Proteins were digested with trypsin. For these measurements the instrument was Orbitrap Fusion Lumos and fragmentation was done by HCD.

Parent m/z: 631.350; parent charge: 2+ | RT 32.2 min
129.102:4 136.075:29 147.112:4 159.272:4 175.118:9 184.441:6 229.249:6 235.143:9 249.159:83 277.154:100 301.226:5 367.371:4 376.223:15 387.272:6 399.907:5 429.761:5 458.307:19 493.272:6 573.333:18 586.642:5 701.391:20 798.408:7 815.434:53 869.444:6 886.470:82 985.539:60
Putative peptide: LYVANQDALVR (prob. 0.99)
Chemical formula: C56H92N16O17
Matched intensity: 90%
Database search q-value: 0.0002
Precursor neutral mass: 1260.685 Da
Fragment annotation: 175.118 -> y1, 387.272 -> y3, 458.307 -> y4, 573.333 -> y5, 701.391 -> y6, 815.434 -> y7, 886.470 -> y8, 985.539 -> y9, 493.272 -> y9++, 277.154 -> b2, 376.223 -> b3, 798.408 -> y7-NH3, 869.444 -> y8-NH3, 249.159 -> a2, 136.075 -> imm. Y